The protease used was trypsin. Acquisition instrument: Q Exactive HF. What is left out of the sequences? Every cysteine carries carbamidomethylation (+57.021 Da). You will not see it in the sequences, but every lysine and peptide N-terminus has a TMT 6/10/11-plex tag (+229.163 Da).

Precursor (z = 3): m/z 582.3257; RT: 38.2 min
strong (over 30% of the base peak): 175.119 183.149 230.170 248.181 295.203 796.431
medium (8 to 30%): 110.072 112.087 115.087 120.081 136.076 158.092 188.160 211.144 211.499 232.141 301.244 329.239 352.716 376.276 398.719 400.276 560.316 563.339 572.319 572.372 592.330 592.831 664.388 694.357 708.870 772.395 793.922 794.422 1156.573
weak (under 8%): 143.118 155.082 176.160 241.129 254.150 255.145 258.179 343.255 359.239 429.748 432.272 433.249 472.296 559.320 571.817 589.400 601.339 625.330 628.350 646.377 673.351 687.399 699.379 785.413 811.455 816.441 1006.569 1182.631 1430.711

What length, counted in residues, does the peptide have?
11 residues in total.

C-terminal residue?
Lysine, i.e. K.

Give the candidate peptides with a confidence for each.
VAYTFTEDGRK
Confidence: confident, 99%

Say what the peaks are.
112.087: imm(R-NH3), 120.081: imm(F), 136.076: imm(Y), 230.170: tag ion, 258.179: y2-NH3++, 295.203: y3++, 301.244: a1, 329.239: b1, 352.716: y4++, 376.276: y1, 400.276: b2, 563.339: b3, 572.372: y3-NH3, 589.400: y3, 646.377: b4-H2O, 664.388: b4, 673.351: y9++, 687.399: y4-NH3, 708.870: y10++, 811.455: b5, 816.441: y5-NH3, 1156.573: b8, 1182.631: y8